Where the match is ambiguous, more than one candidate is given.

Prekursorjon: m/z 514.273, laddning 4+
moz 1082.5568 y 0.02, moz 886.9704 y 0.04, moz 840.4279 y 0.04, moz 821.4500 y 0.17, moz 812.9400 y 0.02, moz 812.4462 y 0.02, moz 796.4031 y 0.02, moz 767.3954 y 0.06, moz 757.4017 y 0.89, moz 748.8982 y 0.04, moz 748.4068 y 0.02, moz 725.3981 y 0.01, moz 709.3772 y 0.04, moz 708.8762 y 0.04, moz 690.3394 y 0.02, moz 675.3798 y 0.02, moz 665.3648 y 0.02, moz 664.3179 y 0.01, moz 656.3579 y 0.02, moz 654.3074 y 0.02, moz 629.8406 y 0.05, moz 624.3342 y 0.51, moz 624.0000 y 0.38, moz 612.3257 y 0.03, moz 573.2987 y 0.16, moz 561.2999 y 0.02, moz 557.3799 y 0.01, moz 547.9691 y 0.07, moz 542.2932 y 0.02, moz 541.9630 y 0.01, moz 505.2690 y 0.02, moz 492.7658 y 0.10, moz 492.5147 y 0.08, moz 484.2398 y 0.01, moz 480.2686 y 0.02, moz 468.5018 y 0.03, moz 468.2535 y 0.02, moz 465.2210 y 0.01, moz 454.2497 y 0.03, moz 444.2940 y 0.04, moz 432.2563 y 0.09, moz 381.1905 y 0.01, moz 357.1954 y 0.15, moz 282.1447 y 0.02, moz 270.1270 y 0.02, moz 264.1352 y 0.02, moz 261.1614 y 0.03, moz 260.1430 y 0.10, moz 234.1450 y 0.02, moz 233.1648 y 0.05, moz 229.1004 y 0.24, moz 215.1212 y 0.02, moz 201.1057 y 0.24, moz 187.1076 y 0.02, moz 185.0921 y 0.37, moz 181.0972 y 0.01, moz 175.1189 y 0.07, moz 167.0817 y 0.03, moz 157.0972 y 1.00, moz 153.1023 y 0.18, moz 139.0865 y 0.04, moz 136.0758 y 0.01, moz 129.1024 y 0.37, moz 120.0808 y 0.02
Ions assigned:
- a2+, 157.0972
- b2-H2O+, 167.0817
- y1+, 175.1189
- b2+, 185.0921
- internal-PM-CO, 201.1057
- internal-PM, 229.1004
- internal-MK, 260.1430
- b3-H2O+, 264.1352
- b3+, 282.1447
- internal-PMK, 357.1954
- y4+, 432.2563
- internal-PPMK, 454.2497
- y17++++, 468.2535
- y17++++ isotope, 468.5018
- y8++, 480.2686
- internal-PSALD, 484.2398
- y18++++, 492.5147
- y18++++ isotope, 492.7658
- y14+++, 505.2690
- y15+++, 547.9691
- y5+, 561.2999
- y10++, 573.2987
- y17+++, 624.0000
- y17+++ isotope, 624.3342
- y11++, 629.8406
- y12++, 665.3648
- y6+, 690.3394
- y13++, 708.8762
- y13++ isotope, 709.3772
- y14++, 757.4017
- b8+, 796.4031
- y15-H2O++, 812.4462
- y15-NH3++, 812.9400
- y15++, 821.4500
- y16++, 886.9704
Possible peptides:
1) SPPMKPSALDAIREETGVR (99%)
Modifications: none | Monoisotopic mass: 2053.0626 Da | Protein: Reticulon-1 (RTN1, Q16799) | Taxon: Homo sapiens | Stretches of unproven order: D10-A11, I12-R13, T16-V18

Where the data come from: Sample: Homo sapiens. Precursor fragmentation: HCD.